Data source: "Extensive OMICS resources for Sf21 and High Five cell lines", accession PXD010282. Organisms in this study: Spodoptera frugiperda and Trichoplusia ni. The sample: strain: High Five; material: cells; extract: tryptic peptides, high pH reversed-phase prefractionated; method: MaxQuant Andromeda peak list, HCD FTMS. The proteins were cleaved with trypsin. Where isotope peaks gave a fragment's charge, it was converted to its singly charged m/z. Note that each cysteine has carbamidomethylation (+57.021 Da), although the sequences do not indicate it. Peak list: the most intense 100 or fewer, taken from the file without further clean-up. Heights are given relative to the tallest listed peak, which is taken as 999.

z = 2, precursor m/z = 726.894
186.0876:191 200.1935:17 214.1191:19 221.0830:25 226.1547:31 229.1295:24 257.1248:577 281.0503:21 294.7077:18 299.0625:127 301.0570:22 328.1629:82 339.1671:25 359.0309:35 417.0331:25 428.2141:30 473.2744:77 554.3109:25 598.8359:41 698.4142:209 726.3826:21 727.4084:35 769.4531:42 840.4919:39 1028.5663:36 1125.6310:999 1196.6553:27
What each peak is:
- y5, 473.2744
- y7, 698.4142
- y8, 769.4531
- y9, 840.4919
- y11, 1028.5663
- y12, 1125.6310
- y13, 1196.6553
- y13 2+, 598.8359
- b2, 186.0876
- b3, 257.1248
- b4, 328.1629
- y12-H2O 2+, 554.3109
- a3, 229.1295
- internal AAA, 214.1191
- internal PK, 226.1547
- internal PSTAA, 428.2141
Possible identities:
  [Carbamyl]-AAAAPSTAAPKPASAK, 85%
Formula: C62H105N19O21; Monoisotopic mass: 1451.7732 Da; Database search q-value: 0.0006; Protein: 60S ribosomal protein L23a (LOC113507000, A0A7E5WZK0); Position in protein: 34-49; Taxon: Trichoplusia ni